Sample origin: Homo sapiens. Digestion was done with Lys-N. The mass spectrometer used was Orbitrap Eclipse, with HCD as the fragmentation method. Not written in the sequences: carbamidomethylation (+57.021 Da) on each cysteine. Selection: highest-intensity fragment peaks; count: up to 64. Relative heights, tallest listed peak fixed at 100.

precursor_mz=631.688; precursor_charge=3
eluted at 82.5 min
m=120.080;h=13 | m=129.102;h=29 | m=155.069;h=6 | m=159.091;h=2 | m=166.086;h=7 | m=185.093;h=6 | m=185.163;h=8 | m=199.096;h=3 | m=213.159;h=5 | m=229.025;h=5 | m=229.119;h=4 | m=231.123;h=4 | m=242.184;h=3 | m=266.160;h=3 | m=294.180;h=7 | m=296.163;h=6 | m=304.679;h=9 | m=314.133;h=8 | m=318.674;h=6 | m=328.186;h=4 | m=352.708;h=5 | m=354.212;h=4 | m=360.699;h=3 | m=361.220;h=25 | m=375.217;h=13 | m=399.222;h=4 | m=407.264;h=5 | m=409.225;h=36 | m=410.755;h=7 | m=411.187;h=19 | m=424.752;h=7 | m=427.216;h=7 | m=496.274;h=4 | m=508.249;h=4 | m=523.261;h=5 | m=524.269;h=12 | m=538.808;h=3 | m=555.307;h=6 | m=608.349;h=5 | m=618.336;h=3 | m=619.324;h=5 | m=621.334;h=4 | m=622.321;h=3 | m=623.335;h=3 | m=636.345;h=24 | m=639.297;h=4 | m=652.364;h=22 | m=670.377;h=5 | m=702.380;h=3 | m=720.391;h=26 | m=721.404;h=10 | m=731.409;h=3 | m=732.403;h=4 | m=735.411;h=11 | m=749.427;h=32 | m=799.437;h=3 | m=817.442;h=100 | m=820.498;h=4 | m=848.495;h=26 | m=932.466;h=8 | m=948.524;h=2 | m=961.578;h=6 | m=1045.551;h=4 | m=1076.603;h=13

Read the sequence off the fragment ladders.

Charge 3+ and m/z 631.688 put the neutral mass of the precursor at 1892.042 Da.

Beginning at water plus a proton (19.018), read the y ions from the C-terminus:
y1 166.086: +147.068 = F
y2 294.180: +128.094 = K
y3 407.264: +113.084 = L/I
y5 623.335: +216.071 = a mass that would fit D + T, or E + S
y6 720.391: +97.056 = P
y7 817.442: +97.051 = P
y8 932.466: +115.024 = D
y9 1045.551: +113.085 = L/I
End of the y ladder to MH+: 847.50 = an unassigned stretch

Reading the b ions from the N-terminus, with a proton (1.007) as the start:
b2 266.160: +265.153 = a mass that would fit H + K
b4 523.261: +257.101 = a mass that would fit A + W, or C(+57.02) + P, or E + Q
b5 636.345: +113.084 = L/I
b6 749.427: +113.082 = L/I
b7 848.495: +99.068 = V
b8 961.578: +113.083 = L/I
b9 1076.603: +115.025 = D

The steps fix [265.153][257.101]LLVLDPP[216.071]LKF, where a mass stands for residues that they leave open. Each L may be isoleucine.

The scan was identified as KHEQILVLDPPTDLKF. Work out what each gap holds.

265.153: KH, 265.154 by calculation
257.101: EQ, 257.101 by calculation
216.071: TD, 216.075 by calculation
Calculated mass 1892.041 Da; observed 1892.042 Da.

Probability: 99%
Annotation: y7 817.442; y7 2+ 409.225; b6 749.427; b7 848.495; y6 720.391; b5 636.345; internal PPTDLK 652.364; internal DPPT 411.187; b9 1076.603; imm F 120.080; b6 2+ 375.217; internal PPTDL 524.269; internal PTD 314.133; y8 932.466; internal LV-CO 185.163; b7 2+ 424.752; y1 166.086; y2 294.180; internal PTDL 427.216; b8 961.578; b5 2+ 318.674; b4 523.261; y3 407.264; a5 608.349; internal LV 213.159; y9 1045.551; a7 820.498; b6-NH3 732.403; internal VLD 328.186; internal HEQI 508.249; internal LD 229.119; b9 2+ 538.808; y7-H2O 799.437; y5 623.335; y6 2+ 360.699; b5-H2O 618.336; b2 266.160; y6-H2O 702.380; internal LK 242.184